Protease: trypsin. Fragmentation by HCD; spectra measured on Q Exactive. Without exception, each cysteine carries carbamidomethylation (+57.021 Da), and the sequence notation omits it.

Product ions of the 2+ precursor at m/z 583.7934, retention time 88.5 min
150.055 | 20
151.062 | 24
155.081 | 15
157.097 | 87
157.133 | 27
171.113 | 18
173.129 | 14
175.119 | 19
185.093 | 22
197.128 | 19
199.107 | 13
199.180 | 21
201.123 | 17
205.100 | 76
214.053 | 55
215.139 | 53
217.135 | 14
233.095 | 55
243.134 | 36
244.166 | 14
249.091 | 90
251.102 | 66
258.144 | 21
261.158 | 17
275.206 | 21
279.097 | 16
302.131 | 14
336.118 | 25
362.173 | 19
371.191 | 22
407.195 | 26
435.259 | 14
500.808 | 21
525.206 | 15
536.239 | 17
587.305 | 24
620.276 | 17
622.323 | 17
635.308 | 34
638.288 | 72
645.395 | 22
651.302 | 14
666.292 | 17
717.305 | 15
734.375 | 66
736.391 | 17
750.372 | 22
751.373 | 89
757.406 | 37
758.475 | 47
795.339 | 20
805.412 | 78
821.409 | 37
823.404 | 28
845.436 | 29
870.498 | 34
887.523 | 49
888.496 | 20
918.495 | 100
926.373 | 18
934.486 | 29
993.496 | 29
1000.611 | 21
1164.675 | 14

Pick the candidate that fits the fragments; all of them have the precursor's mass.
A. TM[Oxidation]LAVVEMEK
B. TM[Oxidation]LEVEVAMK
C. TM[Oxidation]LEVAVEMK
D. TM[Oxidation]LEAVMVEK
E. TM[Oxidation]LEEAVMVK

A fits best. Matched b and y ions per candidate: 8 for A, 4 for B, 5 for C, 4 for D and 4 for E.

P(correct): 99%
Assignments: 918.495 (y8), 249.091 (b2), 805.412 (y7), 734.375 (y6), 635.308 (y5), 407.195 (y3), 185.093 (b2-CH4SO), 258.144 (y2-H2O), 362.173 (b3), 536.239 (y4)